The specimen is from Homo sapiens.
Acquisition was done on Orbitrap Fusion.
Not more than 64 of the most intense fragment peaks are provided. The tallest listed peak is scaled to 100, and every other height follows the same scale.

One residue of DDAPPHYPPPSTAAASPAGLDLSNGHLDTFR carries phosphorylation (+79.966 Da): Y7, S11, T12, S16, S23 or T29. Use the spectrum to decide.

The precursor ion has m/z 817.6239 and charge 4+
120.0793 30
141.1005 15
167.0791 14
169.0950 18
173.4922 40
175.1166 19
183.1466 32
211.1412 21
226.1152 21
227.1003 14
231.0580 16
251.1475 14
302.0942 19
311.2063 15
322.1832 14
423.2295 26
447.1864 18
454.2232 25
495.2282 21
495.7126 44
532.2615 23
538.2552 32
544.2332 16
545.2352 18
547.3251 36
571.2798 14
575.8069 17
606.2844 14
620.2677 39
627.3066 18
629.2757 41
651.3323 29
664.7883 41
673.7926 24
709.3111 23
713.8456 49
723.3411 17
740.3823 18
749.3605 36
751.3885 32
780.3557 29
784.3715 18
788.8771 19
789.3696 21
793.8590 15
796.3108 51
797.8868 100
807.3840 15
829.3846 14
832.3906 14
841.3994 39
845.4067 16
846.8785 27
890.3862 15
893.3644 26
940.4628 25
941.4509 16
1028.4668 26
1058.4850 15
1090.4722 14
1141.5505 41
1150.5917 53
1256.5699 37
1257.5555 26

It is S23, and not T29, that fits y3 at 423.2295, y4 at 538.2552 and y5 at 651.3323. y10^2 at 620.2677 and y15^2 at 846.8785 can be matched with the modification on S23, but not with it on S16. Localization to S23 is in line with y10^2 at 620.2677, b13^2 at 673.7926 and y15^2 at 846.8785; localization to T12 is not. So it is S23: DDAPPHYPPPSTAAASPAGLDLS[+79.9663]NGHLDTFR.

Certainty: 0.99
Identified fragments: 120.0793 = F immonium, 141.1005 = AP-CO internal, 169.0950 = AP internal, 175.1166 = y1, 226.1152 = PAG internal, 231.0580 = b2, 251.1475 = HL internal, 302.0942 = b3, 322.1832 = y2, 423.2295 = y3, 447.1864 = b8^2, 454.2232 = PPSTA internal, 495.2282 = PPHY internal, 495.7126 = b9^2, 538.2552 = y4, 544.2332 = b10^2, 571.2798 = y10-H3PO4^2, 620.2677 = y10^2, 629.2757 = b12-H2O^2, 651.3323 = y5, 664.7883 = b13-H2O^2, 673.7926 = b13^2, 709.3111 = b14^2, 713.8456 = y13-H3PO4^2, 749.3605 = y14-H3PO4^2, 796.3108 = b7, 797.8868 = y15-H3PO4^2, 841.3994 = y16-H3PO4^2, 845.4067 = y7, 846.8785 = y15^2, 890.3862 = y16^2, 893.3644 = b8, 941.4509 = y8-H2O, 1028.4668 = y9-H3PO4, 1141.5505 = y10-H3PO4, 1256.5699 = y11-H3PO4, 1257.5555 = y11-H3PO4 M+1